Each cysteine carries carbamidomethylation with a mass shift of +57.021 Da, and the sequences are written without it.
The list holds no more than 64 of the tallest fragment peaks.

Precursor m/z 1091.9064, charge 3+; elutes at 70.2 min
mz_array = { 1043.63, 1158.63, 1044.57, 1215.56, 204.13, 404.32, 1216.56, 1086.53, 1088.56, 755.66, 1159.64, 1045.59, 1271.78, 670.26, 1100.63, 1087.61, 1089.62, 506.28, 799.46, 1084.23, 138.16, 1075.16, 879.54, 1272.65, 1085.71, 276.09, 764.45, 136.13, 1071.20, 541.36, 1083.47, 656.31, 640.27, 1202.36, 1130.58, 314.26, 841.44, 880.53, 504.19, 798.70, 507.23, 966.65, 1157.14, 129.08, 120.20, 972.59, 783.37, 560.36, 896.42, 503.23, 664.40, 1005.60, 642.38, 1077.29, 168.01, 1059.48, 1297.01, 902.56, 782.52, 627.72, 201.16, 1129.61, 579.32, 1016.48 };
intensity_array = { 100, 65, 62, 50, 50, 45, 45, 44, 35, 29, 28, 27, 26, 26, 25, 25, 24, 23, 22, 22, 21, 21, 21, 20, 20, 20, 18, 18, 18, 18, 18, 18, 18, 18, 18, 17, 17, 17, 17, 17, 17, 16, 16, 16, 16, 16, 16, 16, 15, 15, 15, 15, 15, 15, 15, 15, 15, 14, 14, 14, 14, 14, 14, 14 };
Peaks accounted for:
y11 1043.63
y12 1158.63
y11 M+1 1044.57
b11 1215.56
y2 204.13
y4 404.32
b11 M+1 1216.56
y12 M+1 1159.64
y13 1271.78
b10 1100.63
y13 M+1 1272.65
b15++ 764.45
imm(Y) 136.13
b3 314.26
y1-H2O 129.08
imm(F) 120.20
b9 or y20-H2O++ 972.59
b5-H2O 560.36
y5 503.23
b2 201.16
Top candidate: SLIYTIHGSQDPGSASLFQLDPSSGVLVTVGK (prob. 90%)
Modified residues: none; Molecular formula: C146H233N37O48; Calculated monoisotopic mass: 3272.6929 Da; Mass error: +1.4 ppm; Intensity explained: 44%; Protein: Protocadherin Fat 2 (FAT2, Q9NYQ8); Location: 1480-1511; Species: Homo sapiens; Precursor neutral mass: 3272.697 Da; Residues the ladder does not order: S1-L2, Y4-Q10, P12-A15, S16-Q19, P22-L27, T29-V30, G31-K32

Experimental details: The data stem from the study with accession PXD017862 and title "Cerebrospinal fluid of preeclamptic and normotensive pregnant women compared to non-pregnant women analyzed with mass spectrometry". The sample derives from Homo sapiens. Sample details: material: cerebrospinal fluid; clinical group: preeclampsia. The sample was digested using trypsin. The mass spectrometer was Orbitrap Fusion Lumos. The fragment scans are low resolution (about ±0.5 m/z).